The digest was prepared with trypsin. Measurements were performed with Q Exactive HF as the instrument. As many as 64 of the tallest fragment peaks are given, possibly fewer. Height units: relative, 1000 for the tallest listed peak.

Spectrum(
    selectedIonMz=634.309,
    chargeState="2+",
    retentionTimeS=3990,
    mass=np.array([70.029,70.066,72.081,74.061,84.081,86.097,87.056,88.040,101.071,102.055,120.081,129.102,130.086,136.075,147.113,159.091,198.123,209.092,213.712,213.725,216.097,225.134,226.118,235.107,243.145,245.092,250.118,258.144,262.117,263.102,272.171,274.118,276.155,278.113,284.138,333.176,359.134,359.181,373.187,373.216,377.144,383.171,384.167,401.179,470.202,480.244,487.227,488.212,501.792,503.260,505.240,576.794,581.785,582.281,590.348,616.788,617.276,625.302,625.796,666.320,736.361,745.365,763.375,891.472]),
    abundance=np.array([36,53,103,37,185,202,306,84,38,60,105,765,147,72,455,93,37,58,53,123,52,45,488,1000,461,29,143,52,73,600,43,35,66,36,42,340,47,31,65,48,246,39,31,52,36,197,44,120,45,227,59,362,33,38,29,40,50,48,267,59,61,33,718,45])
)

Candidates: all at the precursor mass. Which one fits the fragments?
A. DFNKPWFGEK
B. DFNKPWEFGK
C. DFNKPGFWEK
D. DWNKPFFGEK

The answer is A, DFNKPWFGEK. b and y ions matched: 12 for A, 10 for B, 10 for C and 5 for D.

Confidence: high
Fragment ions:
mz,ion
235.107,a2
129.102,y1-H2O
763.375,y6
263.102,b2
243.145,int NK
147.113,y1
576.794,y9 2+
333.176,y3
87.056,Imm-N
625.796,precursor-NH3 2+
377.144,b3
503.260,y8 2+
480.244,y4
84.081,Imm-K-NH3
130.086,y1-NH3
488.212,b4-NH3
120.081,Imm-F
159.091,Imm-W
88.040,a1
262.117,int FN
276.155,y2
373.187,y6-H2O 2+
102.055,Imm-E
505.240,b4
666.320,y5
70.066,Imm-P
258.144,y2-H2O
625.302,precursor-H2O 2+
359.134,b3-H2O
891.472,y7
487.227,b4-H2O
284.138,int PW
745.365,y6-H2O
245.092,b2-H2O